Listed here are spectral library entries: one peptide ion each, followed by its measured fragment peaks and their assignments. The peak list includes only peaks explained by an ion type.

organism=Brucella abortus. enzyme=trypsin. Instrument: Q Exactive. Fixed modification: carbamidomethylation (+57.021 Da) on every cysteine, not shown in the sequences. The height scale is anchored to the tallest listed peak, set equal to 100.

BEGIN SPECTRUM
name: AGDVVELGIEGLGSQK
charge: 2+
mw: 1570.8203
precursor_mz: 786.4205
m/z	Intensity	Ion
147.114	6	y(1)
199.144	4	internal VV
229.119	12	internal VE
244.093	58	b(3)
272.125	7	internal GDV
300.155	6	internal ELG
315.167	48	a(4)
328.185	5	internal VVE
343.162	50	b(4)
362.204	14	y(3)
414.234	6	a(5)
419.226	28	y(4)
442.230	8	b(5)
532.310	7	y(5)
571.280	5	b(6)
589.332	40	y(6)
700.362	8	y(7)-H2O
718.377	24	y(7)
831.451	16	y(8)
888.480	100	y(9)
1001.565	54	y(10)
1112.587	15	y(11)-H2O
1130.614	69	y(11)
1153.628	7	b(12)
1229.669	36	y(12)
END SPECTRUM
Est. probability: 99%

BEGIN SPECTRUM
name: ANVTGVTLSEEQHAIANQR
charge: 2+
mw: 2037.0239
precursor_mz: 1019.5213
m/z	Intensity	Ion
175.119	14	y(1)
186.088	45	b(2)
285.154	15	b(3)
386.206	13	b(4)
426.197	14	b(5)-NH3
488.257	52	y(4)
525.274	13	b(6)-NH3
542.296	20	b(6)
601.343	23	y(5)
672.379	21	y(6)
748.877	13	y(13)^2+
809.442	21	y(7)
826.921	12	y(15)^2+
937.492	20	y(8)
1066.541	40	y(9)
1195.578	19	y(10)
1282.623	99	y(11)
1395.689	57	y(12)
1496.734	100	y(13)
1652.828	23	y(15)
END SPECTRUM
Est. probability: 99%

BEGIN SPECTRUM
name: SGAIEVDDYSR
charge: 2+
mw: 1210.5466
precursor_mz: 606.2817
m/z	Intensity	Ion
136.076	22	immonium Y
145.061	43	b(2)
175.119	11	y(1)
215.139	7	internal IE-CO
216.098	85	b(3)
243.134	12	internal IE
262.151	6	y(2)
301.187	21	a(4)
329.183	7	b(4)
425.215	49	y(3)
540.240	40	y(4)
655.269	60	y(5)
754.338	100	y(6)
865.367	35	y(7)-H2O
866.358	7	y(7)-NH3
996.463	39	y(8)
END SPECTRUM
Est. probability: 99%

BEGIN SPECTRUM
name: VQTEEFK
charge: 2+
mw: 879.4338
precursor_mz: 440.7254
m/z	Intensity	Ion
120.081	18	immonium F
129.103	27	y(1)-H2O
147.113	38	y(1)
211.107	51	b(2)-NH3
228.134	30	b(2)
276.172	7	y(2)-H2O
294.182	82	y(2)
342.130	8	internal TEE-H2O
360.139	27	internal TEE
382.185	25	y(6)-H2O^2+
405.214	31	y(3)-H2O
423.227	26	y(3)
534.259	6	y(4)-H2O
552.266	14	y(4)
653.316	100	y(5)
763.363	20	y(6)-H2O
764.350	56	y(6)-NH3
781.366	27	y(6)
END SPECTRUM
Est. probability: 99%

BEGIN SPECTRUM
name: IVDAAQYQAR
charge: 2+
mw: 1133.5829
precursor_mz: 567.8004
m/z	Intensity	Ion
159.077	2	internal DA-CO
175.120	8	y(1)
185.165	52	a(2)
187.071	4	internal DA
200.104	2	internal AQ
213.160	13	b(2)
215.103	3	internal VD
246.156	3	y(2)
258.109	5	internal DAA
286.140	3	internal VDA
292.128	2	internal QY
328.188	10	b(3)
374.215	4	y(3)
386.167	4	internal DAAQ
537.282	11	y(4)
648.306	4	y(5)-NH3
665.337	16	y(5)
736.377	22	y(6)
807.414	29	y(7)
905.410	3	y(8)-NH3
922.440	100	y(8)
1021.507	17	y(9)
END SPECTRUM
Est. probability: 99%